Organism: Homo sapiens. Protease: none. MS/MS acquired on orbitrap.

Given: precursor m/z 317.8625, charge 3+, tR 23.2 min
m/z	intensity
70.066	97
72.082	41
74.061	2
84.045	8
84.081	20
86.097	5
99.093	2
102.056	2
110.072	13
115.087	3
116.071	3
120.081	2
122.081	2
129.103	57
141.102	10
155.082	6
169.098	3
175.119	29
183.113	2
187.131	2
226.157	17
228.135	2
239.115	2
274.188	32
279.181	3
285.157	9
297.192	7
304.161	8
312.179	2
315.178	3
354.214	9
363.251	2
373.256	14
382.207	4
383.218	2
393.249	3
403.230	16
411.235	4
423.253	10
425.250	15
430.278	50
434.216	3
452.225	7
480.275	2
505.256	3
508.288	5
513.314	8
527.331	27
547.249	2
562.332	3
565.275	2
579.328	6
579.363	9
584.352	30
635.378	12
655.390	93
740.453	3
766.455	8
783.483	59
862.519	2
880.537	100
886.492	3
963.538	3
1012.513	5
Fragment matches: 70.066 (Imm-P); 72.082 (Imm-V); 84.081 (Imm-K-NH3); 141.102 (a2); 155.082 (int GP); 169.098 (b2); 175.119 (y1); 187.131 (y3++); 226.157 (int PK); 274.188 (y2); 279.181 (b3-H2O); 297.192 (b3); 354.214 (int PKAG); 373.256 (y3); 425.250 (b5); 430.278 (y4); 508.288 (int PKAGPG); 527.331 (y5); 579.328 (b7); 584.352 (y6); 655.390 (y7); 766.455 (y8-NH3); 783.483 (y8); 880.537 (y9)
Best match: APKAGPGVVR
How sure: 99%
Modified residues: none; Chemical formula: C42H74N14O11; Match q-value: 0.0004; Organism: Homo sapiens; Precursor neutral mass: 950.566 Da; Residues the ladder does not order: none